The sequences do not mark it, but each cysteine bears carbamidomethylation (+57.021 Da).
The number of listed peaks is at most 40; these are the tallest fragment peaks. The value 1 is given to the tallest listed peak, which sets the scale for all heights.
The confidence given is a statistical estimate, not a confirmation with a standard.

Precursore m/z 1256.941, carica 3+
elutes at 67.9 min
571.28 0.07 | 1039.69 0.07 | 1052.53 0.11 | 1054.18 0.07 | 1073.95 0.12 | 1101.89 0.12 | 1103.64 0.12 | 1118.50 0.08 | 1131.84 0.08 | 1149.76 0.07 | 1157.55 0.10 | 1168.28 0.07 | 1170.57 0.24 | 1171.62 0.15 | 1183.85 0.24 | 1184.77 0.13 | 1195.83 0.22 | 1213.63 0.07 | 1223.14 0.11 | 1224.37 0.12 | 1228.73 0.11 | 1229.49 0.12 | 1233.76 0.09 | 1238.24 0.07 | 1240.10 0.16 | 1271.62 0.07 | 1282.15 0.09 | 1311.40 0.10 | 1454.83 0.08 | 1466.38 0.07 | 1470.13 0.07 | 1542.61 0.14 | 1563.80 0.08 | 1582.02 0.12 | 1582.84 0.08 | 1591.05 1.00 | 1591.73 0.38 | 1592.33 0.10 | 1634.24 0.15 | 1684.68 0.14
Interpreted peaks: y11+ = 1170.57, y12+ +T = 1271.62, y14+ +YE = 1563.80, y19++ = 1052.53, y20++ +V = 1101.89, y21++ +Y = 1183.85, y24++ +VGV = 1311.40, y27++ +ACS = 1470.13, y29++ +GS = 1542.61, y30++ +P = 1591.05, y31++ +S = 1634.24, y32++ +T = 1684.68, y34+++ +SE = 1195.83, b21++ = 1054.18, b22++ +V = 1103.64, y22-H2O++ = 1224.37, y30-H2O++ = 1582.02, b6-H2O+ = 571.28, b13-H2O+ = 1229.49, b28-H2O++ = 1454.83, y11+ iso1 = 1171.62
What it could be:
1. IASETSPGSACSVGVYVHCGSVYETPETLGATQLLK | highly likely
Monoisotopic mass: 3767.8022 Da | Bond coverage: 14 of 35 | Measured neutral mass: 3767.801 Da

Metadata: Digestion protease: trypsin. How were the ions fragmented? By CID. Fragment masses are of low resolution, good to about 0.5 m/z.